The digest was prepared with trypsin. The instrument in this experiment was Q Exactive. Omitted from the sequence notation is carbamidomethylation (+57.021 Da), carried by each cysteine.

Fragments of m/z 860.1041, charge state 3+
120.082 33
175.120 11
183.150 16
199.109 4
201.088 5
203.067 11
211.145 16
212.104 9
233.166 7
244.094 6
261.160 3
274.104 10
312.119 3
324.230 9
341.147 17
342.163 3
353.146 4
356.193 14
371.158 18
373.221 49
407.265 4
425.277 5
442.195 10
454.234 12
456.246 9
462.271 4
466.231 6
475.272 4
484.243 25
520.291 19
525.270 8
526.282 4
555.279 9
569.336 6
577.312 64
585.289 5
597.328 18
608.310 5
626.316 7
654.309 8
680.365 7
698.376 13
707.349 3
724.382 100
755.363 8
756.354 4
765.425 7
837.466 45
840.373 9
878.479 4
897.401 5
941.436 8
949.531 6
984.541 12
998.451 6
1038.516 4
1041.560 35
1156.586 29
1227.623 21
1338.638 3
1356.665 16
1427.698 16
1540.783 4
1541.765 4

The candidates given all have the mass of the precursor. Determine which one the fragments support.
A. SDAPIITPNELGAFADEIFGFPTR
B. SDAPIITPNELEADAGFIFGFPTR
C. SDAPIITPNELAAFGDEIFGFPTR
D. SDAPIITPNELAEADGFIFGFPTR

Candidate D. b and y ions that find a matching peak: 15 for A, 18 for B, 16 for C and 20 for D.

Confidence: 99%
Assignments: y(6) at 724.382, y(5) at 577.312, y(3) at 373.221, y(7) at 837.466, y(9) at 1041.560, imm(F) at 120.082, y(10) at 1156.586, b(5) at 484.243, y(11) at 1227.623, y(4) at 520.291, b(6) at 597.328, b(4) at 371.158, PNE internal at 341.147, PI-CO internal at 183.150, PI internal at 211.145, y(12) at 1356.665, y(13) at 1427.698, y(3)-NH3 at 356.193, b(7) at 698.376, PNEL internal at 454.234, y(8) at 984.541, y(1) at 175.120, b(2) at 203.067, b(3) at 274.104, TPNE internal at 442.195, PN internal at 212.104, a(5) at 456.246, PII internal at 324.230, PNELA internal at 525.270, PNELAE internal at 654.309, FI-CO internal at 233.166, b(7)-H2O at 680.365, b(5)-H2O at 466.231, a(6) at 569.336, NE internal at 244.094, AE internal at 201.088, PIIT internal at 425.277, TP internal at 199.109, b(10) at 1038.516, b(4)-H2O at 353.146, y(14) at 1540.783, FI internal at 261.160, y(6)-NH3 at 707.349